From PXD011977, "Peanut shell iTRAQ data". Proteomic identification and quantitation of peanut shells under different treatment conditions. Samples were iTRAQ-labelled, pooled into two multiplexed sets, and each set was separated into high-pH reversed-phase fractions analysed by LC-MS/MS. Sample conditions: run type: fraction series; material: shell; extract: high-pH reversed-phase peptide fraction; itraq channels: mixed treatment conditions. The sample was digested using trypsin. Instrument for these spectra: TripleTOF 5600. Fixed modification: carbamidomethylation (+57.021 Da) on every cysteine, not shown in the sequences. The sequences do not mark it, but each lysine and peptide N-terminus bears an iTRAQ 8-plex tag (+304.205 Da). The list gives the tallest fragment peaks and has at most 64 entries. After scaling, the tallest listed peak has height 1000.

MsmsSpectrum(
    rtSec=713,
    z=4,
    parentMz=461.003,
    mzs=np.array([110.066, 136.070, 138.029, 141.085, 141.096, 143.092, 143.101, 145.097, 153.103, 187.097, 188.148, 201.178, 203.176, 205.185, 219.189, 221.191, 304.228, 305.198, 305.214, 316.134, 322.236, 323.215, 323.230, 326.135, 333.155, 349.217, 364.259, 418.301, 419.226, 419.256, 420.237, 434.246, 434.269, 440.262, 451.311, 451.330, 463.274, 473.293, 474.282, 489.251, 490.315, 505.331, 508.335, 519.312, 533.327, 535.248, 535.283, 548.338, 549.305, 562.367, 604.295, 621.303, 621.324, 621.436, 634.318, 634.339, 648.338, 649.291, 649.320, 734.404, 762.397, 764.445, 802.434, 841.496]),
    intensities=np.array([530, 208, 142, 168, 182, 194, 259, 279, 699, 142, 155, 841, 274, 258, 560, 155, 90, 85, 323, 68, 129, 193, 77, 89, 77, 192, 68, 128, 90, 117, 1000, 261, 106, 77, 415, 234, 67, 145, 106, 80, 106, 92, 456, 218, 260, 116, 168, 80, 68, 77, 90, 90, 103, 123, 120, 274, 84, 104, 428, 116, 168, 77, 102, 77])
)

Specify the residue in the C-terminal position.
Lysine, written K.

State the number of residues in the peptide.
12 residues in total.

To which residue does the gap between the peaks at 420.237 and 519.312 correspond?
Spacing 99.075 -> valine (V), residue mass 99.068.

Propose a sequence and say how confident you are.
DVDPAFQGAGQK
Match confidence: 0.95

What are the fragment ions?
420.237 [b(1)], 451.311 [y(1)], 305.214 [tag ion], 634.339 [b(3)], 519.312 [b(2)], 802.434 [b(5)], 764.445 [y(5)]

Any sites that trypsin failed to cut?
No, none.

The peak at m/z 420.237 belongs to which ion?
The m/z 420.237 peak is b(1), meaning the first residue (D), charge 1+.

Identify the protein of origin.
HP domain-containing protein (Ahy_A04g020442, A0A445DHR0), residues 7 to 18.

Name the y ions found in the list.
y1 and y5.